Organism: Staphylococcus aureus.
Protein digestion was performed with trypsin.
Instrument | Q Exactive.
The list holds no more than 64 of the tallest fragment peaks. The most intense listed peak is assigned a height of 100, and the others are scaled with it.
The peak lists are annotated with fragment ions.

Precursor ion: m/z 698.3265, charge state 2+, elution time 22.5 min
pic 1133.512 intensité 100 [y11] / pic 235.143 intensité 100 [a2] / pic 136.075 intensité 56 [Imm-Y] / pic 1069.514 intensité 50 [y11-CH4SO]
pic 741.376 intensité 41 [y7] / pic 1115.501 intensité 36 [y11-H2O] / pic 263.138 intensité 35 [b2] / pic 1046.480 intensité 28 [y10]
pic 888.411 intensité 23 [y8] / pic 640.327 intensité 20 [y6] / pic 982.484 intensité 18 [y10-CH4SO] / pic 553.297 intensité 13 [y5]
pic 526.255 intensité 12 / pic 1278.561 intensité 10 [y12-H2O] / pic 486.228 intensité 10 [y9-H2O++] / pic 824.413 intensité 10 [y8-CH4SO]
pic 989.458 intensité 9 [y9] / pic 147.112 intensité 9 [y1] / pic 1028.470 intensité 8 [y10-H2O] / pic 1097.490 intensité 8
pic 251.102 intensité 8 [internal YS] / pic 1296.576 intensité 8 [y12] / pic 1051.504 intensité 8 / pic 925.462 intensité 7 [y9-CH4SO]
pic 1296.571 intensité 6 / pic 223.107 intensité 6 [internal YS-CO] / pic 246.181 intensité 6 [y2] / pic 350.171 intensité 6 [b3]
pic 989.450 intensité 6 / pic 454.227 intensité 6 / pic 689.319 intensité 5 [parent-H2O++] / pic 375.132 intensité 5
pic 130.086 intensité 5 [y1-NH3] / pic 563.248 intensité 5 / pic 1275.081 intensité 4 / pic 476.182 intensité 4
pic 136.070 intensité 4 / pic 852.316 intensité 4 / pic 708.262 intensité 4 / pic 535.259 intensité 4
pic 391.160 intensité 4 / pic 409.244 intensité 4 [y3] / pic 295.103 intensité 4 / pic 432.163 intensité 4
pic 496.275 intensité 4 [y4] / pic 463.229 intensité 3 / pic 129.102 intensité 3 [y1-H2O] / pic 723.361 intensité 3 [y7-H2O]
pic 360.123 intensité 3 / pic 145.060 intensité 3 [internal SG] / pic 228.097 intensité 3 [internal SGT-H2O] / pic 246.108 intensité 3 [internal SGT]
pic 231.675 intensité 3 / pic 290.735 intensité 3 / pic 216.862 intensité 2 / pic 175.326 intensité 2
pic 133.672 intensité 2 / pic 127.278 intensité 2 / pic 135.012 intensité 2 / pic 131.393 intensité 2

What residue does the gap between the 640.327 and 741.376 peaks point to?
The gap equals 101.049 and corresponds to threonine (T), which has a residue mass of 101.048.

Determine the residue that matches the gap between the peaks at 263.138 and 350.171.
gap=87.033; residue=serine (S); residue mass=87.032

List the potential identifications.
VYSGTM(ox)TSGSYVK - high, 99%

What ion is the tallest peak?
The signal at m/z 1133.512 is annotated y11: the last 11 residues (SGTMTSGSYVK), charge 1+.

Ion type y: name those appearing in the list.
y1, y2, y3, y4, y5, y6, y7, y8, y9, y10, y11 and y12.

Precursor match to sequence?
That is an error of -0.2 ppm, since the calculated m/z is 698.3267.

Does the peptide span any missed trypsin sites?
None present.